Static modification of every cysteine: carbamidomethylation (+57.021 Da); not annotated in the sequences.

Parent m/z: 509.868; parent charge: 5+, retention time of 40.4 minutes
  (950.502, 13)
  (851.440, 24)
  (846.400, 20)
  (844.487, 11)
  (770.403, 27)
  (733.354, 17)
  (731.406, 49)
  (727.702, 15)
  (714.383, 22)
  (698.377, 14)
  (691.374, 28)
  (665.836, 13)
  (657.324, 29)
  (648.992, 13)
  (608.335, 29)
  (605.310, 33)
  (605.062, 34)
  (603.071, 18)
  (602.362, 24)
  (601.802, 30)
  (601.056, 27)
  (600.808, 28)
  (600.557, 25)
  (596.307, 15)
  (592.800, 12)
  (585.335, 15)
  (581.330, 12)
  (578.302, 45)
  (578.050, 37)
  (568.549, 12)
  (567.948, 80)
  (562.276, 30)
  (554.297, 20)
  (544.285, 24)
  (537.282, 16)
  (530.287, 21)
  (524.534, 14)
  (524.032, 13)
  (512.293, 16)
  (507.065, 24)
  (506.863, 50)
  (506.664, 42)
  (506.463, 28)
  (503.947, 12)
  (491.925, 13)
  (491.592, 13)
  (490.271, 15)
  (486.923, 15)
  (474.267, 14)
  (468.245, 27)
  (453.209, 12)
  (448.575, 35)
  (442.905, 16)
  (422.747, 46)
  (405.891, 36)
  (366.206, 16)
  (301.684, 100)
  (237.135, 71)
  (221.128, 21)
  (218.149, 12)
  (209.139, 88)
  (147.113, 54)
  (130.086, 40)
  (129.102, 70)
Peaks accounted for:
129.102	y1-H2O
130.086	y1-NH3
147.113	y1
209.139	a2
237.135	b2
301.684	y5++
366.206	y6++
405.891	b10+++
422.747	y7++
448.575	b11+++
453.209	b4
486.923	y12+++
491.592	b12+++
491.925	b12+++ iso1
506.463	prec-NH3^5
506.664	prec-NH3^5 iso1
506.863	prec-NH3^5 iso2
507.065	prec-NH3^5 iso3
537.282	y9++
544.285	b9++
567.948	b14+++
585.335	y5-NH3
592.800	y10-H2O++
601.802	y10++
602.362	y5
608.335	b10++
657.324	y11-NH3++
665.836	y11++
698.377	y17+++
714.383	y6-NH3
731.406	y6
770.403	y19+++
844.487	y7
851.440	b7
950.502	b8
Best match: HVSELERVHKQENDIEIRGEK [99%]
Modifications: none | Chemical formula: C107H177N35O37 | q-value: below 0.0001 | Organism: Trichoplusia ni | Observed mass: 2544.304 Da

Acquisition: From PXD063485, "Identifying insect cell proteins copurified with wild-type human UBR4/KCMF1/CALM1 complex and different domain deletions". The analysed material came from Trichoplusia ni. Experimental condition: strain: High Five cells; material: purified recombinant human UBR4/KCMF1/CALM1 complex with copurified insect proteins; extract: HisTrap affinity and size-exclusion purification. The peptides come from proteins digested with trypsin. How were the spectra acquired? On Orbitrap Exploris 480, using HCD.